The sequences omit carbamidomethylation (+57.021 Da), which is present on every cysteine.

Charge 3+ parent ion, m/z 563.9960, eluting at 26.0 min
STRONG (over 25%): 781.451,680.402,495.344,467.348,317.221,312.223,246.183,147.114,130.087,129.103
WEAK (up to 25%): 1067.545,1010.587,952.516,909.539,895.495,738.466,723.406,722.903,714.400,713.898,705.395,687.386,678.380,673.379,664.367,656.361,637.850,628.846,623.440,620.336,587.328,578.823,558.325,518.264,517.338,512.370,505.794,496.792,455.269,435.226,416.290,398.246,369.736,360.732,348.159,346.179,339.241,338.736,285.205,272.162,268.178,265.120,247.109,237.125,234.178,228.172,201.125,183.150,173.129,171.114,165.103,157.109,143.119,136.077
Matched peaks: 147.114 is y1+ +K, 246.183 is y2+ +V, 317.221 is y3+ +A, 416.290 is y4+ +V, 517.338 is y5+ +T, 680.402 is y6+ +Y, 781.451 is y7+ +T, 895.495 is y8+ +N, 952.516 is y9+ +G, 1067.545 is y10+ +D, 285.205 is b2+ +RK, 495.344 is b4+ +PL, 623.440 is b5+ +K, 312.223 is b5++, 738.466 is b6+ +D, 369.736 is b6++, 398.246 is b7++ +G, 909.539 is b8+ +N, 455.269 is b8++, 1010.587 is b9+ +T, 505.794 is b9++, 587.328 is b10++ +Y, 637.850 is b11++ +T, 687.386 is b12++ +V, 722.903 is b13++ +A, 129.103 is y1-H2O+, 130.087 is y1-NH3+, 228.172 is y2-H2O+, 268.178 is b2-NH3+, 360.732 is b6-H2O++, 496.792 is b9-H2O++, 628.846 is b11-H2O++, 678.380 is b12-H2O++, 713.898 is b13-H2O++, 467.348 is a4+, 558.325 is parent-NH3+++, 143.119 is int. VA-CO, 171.114 is int. VA, 173.129 is int. TV-CO, 201.125 is int. TV, 237.125 is int. TY-CO, 247.109 is int. TY-H2O, 265.120 is int. TY, 272.162 is int. TVA, 339.241 is int. KPL, 435.226 is int. YTVA, 136.077 is immonium Y, 714.400 is b13-H2O++ iso1, 723.406 is b13++ iso1
First choice: RKPLKDGNTYTVAVK, probability 99%
Molecular formula: C75H128N22O22; Monoisotopic mass: 1688.9574 Da; Matched intensity: 88%; Cleavages seen: 12 of 14; From protein: Acetyl-coenzyme A thioesterase (ACOT12, Q8WYK0); Location: 458-472; Species: Homo sapiens; Neutral mass: 1688.966 Da

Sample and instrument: Organism(s): Homo sapiens. Enzymatic digestion was performed using trypsin. Which fragmentation method? HCD.